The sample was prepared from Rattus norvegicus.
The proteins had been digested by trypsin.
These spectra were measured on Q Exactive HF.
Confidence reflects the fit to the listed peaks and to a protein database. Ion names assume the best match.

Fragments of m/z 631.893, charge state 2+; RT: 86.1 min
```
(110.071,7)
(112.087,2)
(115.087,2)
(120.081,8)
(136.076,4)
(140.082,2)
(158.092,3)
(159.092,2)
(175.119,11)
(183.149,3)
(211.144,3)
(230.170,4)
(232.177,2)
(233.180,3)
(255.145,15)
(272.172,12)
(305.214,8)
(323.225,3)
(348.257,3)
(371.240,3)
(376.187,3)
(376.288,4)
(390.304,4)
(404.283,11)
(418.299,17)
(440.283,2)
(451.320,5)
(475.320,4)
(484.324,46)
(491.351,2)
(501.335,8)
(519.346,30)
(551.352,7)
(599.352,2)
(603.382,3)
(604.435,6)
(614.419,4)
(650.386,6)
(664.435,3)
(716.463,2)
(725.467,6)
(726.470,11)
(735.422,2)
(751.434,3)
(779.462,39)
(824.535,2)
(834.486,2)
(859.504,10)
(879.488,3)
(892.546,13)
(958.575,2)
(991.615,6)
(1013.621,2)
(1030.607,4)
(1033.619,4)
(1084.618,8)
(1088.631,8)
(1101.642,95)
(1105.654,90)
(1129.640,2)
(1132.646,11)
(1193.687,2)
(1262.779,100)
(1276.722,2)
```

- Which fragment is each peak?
  y1 (175.119) | y2 (272.172) | y3 (371.240) | y4 (484.324) | y5 (599.352) | y7 (859.504) | b1 (404.283) | b2 (551.352) | b3 (664.435) | b4 (779.462) | b5 (892.546) | b6 (991.615) | y1-NH3 (158.092) | y2-NH3 (255.145) | a1 (376.288) | prec (1262.779) | int(FLD) (376.187) | Imm-R-NH3 (112.087) | Imm-F (120.081) | intact tag (305.214)

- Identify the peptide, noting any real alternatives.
  * (+304.21)-VFLDIVPR (very high, 99%)

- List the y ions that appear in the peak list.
  y1, y2, y3, y4, y5 and y7.

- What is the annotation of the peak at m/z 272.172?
  m/z 272.172: y2, the last 2 residues (PR), charge 1+.

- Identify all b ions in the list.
  b1, b2, b3, b4, b5 and b6.

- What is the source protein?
  Neuronal acetylcholine receptor subunit alpha-4 (Chrna4, P09483), residues 350 to 357.